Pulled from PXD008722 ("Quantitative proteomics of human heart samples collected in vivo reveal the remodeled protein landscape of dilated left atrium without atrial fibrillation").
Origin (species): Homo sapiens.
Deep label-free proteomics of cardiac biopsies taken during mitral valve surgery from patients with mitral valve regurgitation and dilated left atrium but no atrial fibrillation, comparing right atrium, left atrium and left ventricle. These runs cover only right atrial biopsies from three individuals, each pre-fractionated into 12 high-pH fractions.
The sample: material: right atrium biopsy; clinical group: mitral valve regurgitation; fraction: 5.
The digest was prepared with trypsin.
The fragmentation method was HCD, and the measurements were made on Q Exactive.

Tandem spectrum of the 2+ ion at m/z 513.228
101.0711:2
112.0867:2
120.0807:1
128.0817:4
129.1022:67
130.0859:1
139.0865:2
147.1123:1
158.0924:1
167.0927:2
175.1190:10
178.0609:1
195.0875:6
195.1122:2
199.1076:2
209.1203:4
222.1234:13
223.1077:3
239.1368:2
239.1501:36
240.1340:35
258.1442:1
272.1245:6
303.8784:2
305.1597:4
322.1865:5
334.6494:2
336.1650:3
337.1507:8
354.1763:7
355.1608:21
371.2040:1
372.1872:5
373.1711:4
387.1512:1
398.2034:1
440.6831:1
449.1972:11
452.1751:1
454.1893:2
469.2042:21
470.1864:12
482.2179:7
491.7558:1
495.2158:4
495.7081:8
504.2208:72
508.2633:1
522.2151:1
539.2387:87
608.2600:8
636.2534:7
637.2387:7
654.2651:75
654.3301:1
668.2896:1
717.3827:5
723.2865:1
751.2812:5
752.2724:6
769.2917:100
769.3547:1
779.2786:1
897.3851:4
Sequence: QKDN[Deamidated]GC[Carbamidomethyl]FR
Match probability: 99%
Mods: deamidation on N4 and carbamidomethylation on C6 | Calculated mass: 1024.4396 Da | Matched intensity: 75%
Peak identities: 769.2917 (y6); 539.2387 (y4); 654.2651 (y5); 504.2208 (precursor-H2O++); 239.1501 (b2-H2O); 240.1340 (b2-NH3); 355.1608 (b3-NH3); 469.2042 (b4-H2O); 470.1864 (b4-NH3); 449.1972 (y7++); 175.1190 (y1); 637.2387 (y5-NH3); 354.1763 (b3-H2O); 482.2179 (y3); 752.2724 (y6-NH3); 322.1865 (y2); 372.1872 (b3); 751.2812 (y6-H2O); 897.3851 (y7); 305.1597 (y2-NH3); 101.0711 (a1); 112.0867 (imm R-NH3); 158.0924 (y1-NH3); 440.6831 (y7-NH3++); 522.2151 (y4-NH3); 120.0807 (imm F)